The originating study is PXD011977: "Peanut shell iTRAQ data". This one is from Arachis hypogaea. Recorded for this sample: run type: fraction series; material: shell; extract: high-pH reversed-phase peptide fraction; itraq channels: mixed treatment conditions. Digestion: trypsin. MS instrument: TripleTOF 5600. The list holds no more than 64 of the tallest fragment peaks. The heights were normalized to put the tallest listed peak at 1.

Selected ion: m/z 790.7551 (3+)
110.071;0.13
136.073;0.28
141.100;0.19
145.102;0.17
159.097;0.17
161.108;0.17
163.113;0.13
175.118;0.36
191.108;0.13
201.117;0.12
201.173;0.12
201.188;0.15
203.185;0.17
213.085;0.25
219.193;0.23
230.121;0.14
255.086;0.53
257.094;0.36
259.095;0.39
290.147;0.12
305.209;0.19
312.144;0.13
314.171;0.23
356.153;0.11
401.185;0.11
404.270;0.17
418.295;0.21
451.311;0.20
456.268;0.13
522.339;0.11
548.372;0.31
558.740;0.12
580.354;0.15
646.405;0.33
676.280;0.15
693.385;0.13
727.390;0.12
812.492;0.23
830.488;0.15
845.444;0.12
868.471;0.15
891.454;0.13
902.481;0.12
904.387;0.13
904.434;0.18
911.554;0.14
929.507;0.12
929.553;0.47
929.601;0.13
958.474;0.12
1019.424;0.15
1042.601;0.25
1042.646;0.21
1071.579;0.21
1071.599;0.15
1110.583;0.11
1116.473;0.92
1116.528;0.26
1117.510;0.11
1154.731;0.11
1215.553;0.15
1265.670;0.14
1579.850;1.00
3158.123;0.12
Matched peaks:
- 175.118: y1 +R
- 290.147: y2 +D
- 1019.424: y9
- 1116.473: y10 +P
- 558.740: y10 2+
- 1215.553: y11 +V
- 418.295: b1 +(itraq8)-L
- 646.405: b3 +LD
- 830.488: b5 +PS
- 929.553: b6 +V
- 1042.646: b7 +I
- 911.554: b6-H2O
- 305.209: cleaved tag
Likeliest peptide: (itraq8)-LLDPSVILVPDVEGSNQDR
How sure: 0.99
Modifications: an iTRAQ 8-plex tag on the N-terminus; Molecular formula: C96[13C]7H172N27[15N]O35; Error: -13.1 ppm; Share of listed intensity explained: 27%; Bond coverage: 10 of 18; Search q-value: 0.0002; Observed mass: 2369.243 Da; Residues the ladder does not order: L2-D3, P4-S5, D11-Q17